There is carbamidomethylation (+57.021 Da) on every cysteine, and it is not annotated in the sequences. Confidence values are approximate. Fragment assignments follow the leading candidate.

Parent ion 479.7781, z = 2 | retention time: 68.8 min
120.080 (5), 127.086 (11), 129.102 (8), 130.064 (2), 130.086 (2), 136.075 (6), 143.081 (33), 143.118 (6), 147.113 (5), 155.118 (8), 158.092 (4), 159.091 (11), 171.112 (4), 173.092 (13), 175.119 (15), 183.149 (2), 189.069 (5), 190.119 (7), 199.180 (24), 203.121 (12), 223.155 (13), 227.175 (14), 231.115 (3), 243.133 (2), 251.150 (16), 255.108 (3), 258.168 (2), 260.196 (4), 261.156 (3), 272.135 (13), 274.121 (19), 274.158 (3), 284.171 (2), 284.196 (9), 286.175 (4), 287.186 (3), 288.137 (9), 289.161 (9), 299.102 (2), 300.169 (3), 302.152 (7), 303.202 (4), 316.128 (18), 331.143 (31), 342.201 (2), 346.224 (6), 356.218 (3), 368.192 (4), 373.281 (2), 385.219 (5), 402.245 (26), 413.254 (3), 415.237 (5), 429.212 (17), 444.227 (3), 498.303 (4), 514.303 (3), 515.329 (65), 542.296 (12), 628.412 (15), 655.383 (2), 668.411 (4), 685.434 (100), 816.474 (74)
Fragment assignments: 685.434 [y6]; 816.474 [y7]; 515.329 [y4]; 143.081 [b1]; 331.143 [b3]; 402.245 [y3]; 199.180 [int. IL-CO]; 274.121 [b2]; 628.412 [y5]; 175.119 [y1]; 227.175 [int. IL]; 272.135 [y2-NH3]; 284.196 [int. GIL]; 289.161 [y2]; 302.152 [int. MGI]; 143.118 [int. GI-CO]; 189.069 [int. MG]; 415.237 [int. MGIL]; 385.219 [y3-NH3]; 171.112 [int. GI]; 158.092 [y1-NH3]; 498.303 [y4-NH3]; 668.411 [y6-NH3]; 444.227 [b4]; 258.168 [y4^2]
Top hit: [Carbamyl]-VMGILINR
Confidence: near certain
Mods: carbamylation on the N-terminus | Elemental formula: C41H75N13O11S | Error: -1.4 ppm | Neutral mass: 957.542 Da

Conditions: Source organism: Homo sapiens. Experimental condition: clinical group: histologically normal; time: adult; material: monocytes; extract: basic reversed-phase peptide fractionation; method: basic reversed-phase fractionation, LTQ Orbitrap Elite; fraction: 06. Proteins were subjected to digestion with trypsin. How were the ions fragmented? By HCD.